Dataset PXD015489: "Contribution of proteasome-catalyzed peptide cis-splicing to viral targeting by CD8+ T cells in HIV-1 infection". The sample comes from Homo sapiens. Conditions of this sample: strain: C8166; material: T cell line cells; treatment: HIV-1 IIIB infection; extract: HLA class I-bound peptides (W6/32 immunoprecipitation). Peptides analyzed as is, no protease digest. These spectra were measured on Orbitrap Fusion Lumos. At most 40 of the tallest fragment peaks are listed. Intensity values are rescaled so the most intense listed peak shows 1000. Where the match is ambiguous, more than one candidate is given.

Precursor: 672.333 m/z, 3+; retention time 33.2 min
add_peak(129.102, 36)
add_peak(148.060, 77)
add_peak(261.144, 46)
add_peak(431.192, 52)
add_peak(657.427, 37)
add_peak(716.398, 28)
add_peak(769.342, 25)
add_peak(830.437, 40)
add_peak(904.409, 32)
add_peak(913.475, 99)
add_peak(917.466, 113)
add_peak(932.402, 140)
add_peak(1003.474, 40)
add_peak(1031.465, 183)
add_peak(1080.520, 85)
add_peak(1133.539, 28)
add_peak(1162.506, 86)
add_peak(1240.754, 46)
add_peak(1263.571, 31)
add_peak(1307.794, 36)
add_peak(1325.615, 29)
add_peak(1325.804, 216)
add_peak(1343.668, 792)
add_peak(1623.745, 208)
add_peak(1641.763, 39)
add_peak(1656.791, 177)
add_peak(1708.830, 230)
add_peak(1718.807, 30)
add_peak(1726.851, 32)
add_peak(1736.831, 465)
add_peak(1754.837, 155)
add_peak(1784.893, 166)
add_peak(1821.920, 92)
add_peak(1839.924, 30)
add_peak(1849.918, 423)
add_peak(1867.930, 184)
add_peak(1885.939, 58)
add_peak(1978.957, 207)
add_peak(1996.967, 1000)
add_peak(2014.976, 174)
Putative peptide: ETKGRFYTDSNGREILE
Confidence: 0.99
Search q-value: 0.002; Taxon: Homo sapiens; Neutral mass: 2013.977 Da
Labelled peaks: {"y1": 148.060, "y2": 261.144, "y6": 716.398, "y7": 830.437, "y8": 917.466, "b9-H2O": 1080.520, "y10": 1133.539, "b14-H2O": 1623.745, "b14": 1641.763, "y14": 1656.791, "a15": 1726.851, "b15-H2O": 1736.831, "b15": 1754.837, "y15": 1784.893, "a16": 1839.924, "b16-H2O": 1849.918, "b16": 1867.930, "y16": 1885.939, "parent": 2014.976}
Likely also present: SEMQRHYVMY (2+), giving b6 769.342, b7 932.402, b8 1031.465, b9 1162.506